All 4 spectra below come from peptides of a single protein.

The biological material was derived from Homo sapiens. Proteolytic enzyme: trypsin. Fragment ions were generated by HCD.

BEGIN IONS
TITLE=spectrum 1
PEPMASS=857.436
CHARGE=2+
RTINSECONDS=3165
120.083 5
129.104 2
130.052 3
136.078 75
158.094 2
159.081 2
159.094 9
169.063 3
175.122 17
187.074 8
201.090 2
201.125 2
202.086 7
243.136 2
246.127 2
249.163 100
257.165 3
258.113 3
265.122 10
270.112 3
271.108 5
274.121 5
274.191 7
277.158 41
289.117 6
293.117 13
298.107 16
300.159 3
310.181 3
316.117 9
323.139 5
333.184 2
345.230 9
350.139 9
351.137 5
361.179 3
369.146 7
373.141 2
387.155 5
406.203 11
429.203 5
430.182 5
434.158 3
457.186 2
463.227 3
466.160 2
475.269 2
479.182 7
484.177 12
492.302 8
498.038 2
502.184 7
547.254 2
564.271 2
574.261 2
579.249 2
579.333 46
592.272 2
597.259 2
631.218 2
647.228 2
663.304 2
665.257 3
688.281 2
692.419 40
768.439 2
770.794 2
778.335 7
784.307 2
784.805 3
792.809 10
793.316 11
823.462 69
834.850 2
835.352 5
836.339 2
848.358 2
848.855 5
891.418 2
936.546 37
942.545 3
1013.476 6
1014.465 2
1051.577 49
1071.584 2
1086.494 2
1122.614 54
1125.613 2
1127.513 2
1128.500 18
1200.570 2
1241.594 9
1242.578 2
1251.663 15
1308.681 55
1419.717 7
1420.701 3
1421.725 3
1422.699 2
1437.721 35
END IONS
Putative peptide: LYEGEADIMISFAVR (high)
Explained peaks: y1 at 175.122 | y2 at 274.191 | y3 at 345.230 | y4 at 492.302 | y5 at 579.333 | y6 at 692.419 | y7 at 823.462 | y8 at 936.546 | y9 at 1051.577 | y10 at 1122.614 | y11 at 1251.663 | y12 at 1308.681 | y13 at 1437.721 | b2 at 277.158 | b3 at 406.203 | b4 at 463.227 | b5 at 592.272 | b6 at 663.304 | b7 at 778.335 | b8 at 891.418 | y1-NH3 at 158.094 | y2-NH3 at 257.165 | y4-NH3 at 475.269 | y13-H2O at 1419.717 | y13-NH3 at 1420.701 | b5-H2O at 574.261 | a2 at 249.163 | a5 at 564.271 | int EG-H2O at 169.063 | int EG at 187.074 | int EA at 201.090 | int IS at 201.125 | int GEA at 258.113 | int YE-CO at 265.122 | int YE at 293.117 | int EGE-H2O at 298.107 | int ADI at 300.159 | int EGE at 316.117 | int YEG at 350.139 | int GEAD at 373.141 | int EGEA at 387.155 | int EADI at 429.203 | int YEGE at 479.182 | F immonium at 120.083 | Y immonium at 136.078

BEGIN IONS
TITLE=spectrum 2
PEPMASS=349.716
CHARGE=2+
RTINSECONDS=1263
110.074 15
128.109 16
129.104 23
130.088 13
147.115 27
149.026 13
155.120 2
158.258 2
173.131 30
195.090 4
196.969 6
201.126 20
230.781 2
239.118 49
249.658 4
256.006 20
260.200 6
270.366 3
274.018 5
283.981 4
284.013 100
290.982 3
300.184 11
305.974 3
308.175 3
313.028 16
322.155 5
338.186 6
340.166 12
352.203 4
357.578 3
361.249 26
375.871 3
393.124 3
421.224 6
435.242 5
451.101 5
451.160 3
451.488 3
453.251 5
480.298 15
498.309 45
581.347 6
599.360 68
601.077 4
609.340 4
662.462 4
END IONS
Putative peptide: VTHTLK (high)
Explained peaks: y1 at 147.115 | y2 at 260.200 | y3 at 361.249 | y4 at 498.309 | y4 2+ at 249.658 | y5 at 599.360 | y5 2+ at 300.184 | b2 at 201.126 | b3 at 338.186 | y1-H2O at 129.104 | y1-NH3 at 130.088 | y4-H2O at 480.298 | y5-H2O at 581.347 | b4-H2O at 421.224 | a2 at 173.131 | int TH at 239.118 | int THT-H2O at 322.155 | int THT at 340.166 | int HTL at 352.203 | int THTL at 453.251 | H immonium at 110.074

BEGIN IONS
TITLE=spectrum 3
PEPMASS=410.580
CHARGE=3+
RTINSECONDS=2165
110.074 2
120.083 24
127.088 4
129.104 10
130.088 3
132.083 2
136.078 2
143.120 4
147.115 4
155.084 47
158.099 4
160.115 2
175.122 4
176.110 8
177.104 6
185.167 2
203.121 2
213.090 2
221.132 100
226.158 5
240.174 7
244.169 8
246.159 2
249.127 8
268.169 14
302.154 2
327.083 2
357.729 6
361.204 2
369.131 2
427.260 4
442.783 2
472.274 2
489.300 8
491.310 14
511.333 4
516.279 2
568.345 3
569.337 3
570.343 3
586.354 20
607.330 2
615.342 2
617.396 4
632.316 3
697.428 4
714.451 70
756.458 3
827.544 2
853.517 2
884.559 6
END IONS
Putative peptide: TFPGIPKWRK (high)
Explained peaks: y1 at 147.115 | y3 at 489.300 | y4 at 617.396 | y5 at 714.451 | y5 2+ at 357.729 | y7 at 884.559 | y7 2+ at 442.783 | y8 2+ at 491.310 | b2 at 249.127 | y1-H2O at 129.104 | y1-NH3 at 130.088 | y3-NH3 at 472.274 | y5-NH3 at 697.428 | a2 at 221.132 | int PG-CO at 127.088 | int PG at 155.084 | int PK at 226.158 | int PGI at 268.169 | int FPG at 302.154 | int PKWR at 568.345 | F immonium at 120.083

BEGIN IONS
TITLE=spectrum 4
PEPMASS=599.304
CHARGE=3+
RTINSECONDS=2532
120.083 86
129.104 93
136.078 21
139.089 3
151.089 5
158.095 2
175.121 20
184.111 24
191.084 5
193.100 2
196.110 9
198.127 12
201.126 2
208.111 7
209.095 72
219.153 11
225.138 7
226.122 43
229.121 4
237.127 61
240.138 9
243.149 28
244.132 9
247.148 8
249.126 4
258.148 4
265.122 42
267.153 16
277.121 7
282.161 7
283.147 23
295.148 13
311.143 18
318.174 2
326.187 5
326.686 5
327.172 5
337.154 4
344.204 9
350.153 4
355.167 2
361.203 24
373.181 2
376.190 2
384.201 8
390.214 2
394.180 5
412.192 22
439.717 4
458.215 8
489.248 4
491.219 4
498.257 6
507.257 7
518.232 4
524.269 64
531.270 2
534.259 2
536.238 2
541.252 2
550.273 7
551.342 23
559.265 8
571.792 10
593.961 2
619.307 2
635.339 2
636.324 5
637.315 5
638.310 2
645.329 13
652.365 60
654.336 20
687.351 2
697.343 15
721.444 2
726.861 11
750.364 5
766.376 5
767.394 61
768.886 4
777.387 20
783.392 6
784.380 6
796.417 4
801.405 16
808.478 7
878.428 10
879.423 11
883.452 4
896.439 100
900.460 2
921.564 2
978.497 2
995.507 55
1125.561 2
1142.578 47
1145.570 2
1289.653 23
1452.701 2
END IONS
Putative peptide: NKTYFFVEDKYWR (high)
Explained peaks: y1 at 175.121 | y2 at 361.203 | y3 at 524.269 | y4 at 652.365 | y4 2+ at 326.686 | y5 at 767.394 | y5 2+ at 384.201 | y6 at 896.439 | y7 at 995.507 | y7 2+ at 498.257 | y8 at 1142.578 | y8 2+ at 571.792 | y9 at 1289.653 | y9 2+ at 645.329 | y10 2+ at 726.861 | y11 2+ at 777.387 | b2 at 243.149 | b5 at 654.336 | b6 at 801.405 | y1-NH3 at 158.095 | y4-NH3 at 635.339 | y4-NH3 2+ at 318.174 | y5-NH3 at 750.364 | y6-H2O at 878.428 | y6-H2O 2+ at 439.717 | y8-NH3 at 1125.561 | b2-H2O at 225.138 | b2-NH3 at 226.122 | b3-H2O at 326.187 | b3-NH3 at 327.172 | b4-H2O at 489.248 | b5-H2O at 636.324 | b6-H2O at 783.392 | b6-NH3 at 784.380 | b7-NH3 at 883.452 | int VE-CO at 201.126 | int FV-CO at 219.153 | int VE at 229.121 | int TY-CO at 237.127 | int DK at 244.132 | int FV at 247.148 | int TY at 265.122 | int FF-CO at 267.153 | int YF-CO at 283.147 | int FF at 295.148 | int YF at 311.143 | int YW at 350.153 | int FVE at 376.190 | int TYF-H2O at 394.180 | int TYF at 412.192 | int YFF at 458.215 | int FVED at 491.219 | int TYFF at 559.265 | F immonium at 120.083 | Y immonium at 136.078

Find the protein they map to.
Stromelysin-1 (MMP3, P08254).

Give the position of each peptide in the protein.
TFPGIPKWRK (102-111), LYEGEADIMISFAVR (152-166), NKTYFFVEDKYWR (398-410), VTHTLK (465-470).

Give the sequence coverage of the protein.
The sequence coverage is 44 of 477 residues, equal to 9%.